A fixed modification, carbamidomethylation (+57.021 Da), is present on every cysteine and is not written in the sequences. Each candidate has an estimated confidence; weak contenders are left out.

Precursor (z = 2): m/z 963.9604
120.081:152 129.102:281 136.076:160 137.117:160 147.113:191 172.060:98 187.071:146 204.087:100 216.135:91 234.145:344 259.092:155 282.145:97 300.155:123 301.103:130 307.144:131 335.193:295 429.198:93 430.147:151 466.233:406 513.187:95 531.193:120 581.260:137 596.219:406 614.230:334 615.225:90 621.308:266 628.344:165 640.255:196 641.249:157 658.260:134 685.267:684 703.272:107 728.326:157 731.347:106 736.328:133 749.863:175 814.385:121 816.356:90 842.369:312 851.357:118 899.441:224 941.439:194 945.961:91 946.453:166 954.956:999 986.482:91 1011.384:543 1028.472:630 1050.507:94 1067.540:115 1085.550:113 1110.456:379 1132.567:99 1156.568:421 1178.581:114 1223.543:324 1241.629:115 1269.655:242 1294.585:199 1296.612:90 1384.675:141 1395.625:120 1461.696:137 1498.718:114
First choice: EGLENDLKSVNFDMTSK
How sure: near certain, 99%
Modifications: none | Molecular formula: C81H131N21O31S | Theoretical neutral mass: 1925.9041 Da | Precursor mass error: +1.1 ppm | Species: Homo sapiens
Annotation: 147.113 y1; 234.145 y2; 335.193 y3; 466.233 y4; 581.260 y5; 728.326 y6; 842.369 y7; 941.439 y8; 1028.472 y9; 1156.568 y10; 1269.655 y11; 1384.675 y12; 1498.718 y13; 749.863 y13^2; 814.385 y14^2; 187.071 b2; 300.155 b3; 429.198 b4; 899.441 b8; 986.482 b9; 1085.550 b10; 1461.696 b13; 731.347 b13^2; 129.102 y1-H2O; 216.135 y2-H2O; 282.145 b3-H2O; 640.255 b6-H2O; 1067.540 b10-H2O; 954.956 precursor-H2O^2; 120.081 immonium F

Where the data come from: Origin (species): Homo sapiens. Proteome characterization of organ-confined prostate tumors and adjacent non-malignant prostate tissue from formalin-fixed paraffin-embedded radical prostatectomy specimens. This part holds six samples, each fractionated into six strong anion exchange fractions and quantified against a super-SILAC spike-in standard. Sample details: material: prostate tissue, FFPE radical prostatectomy; extract: whole cell protein extract, FASP digest; method: super-SILAC spike-in, SAX fractionation, Q Exactive. Digestion: trypsin. Fragmentation = HCD.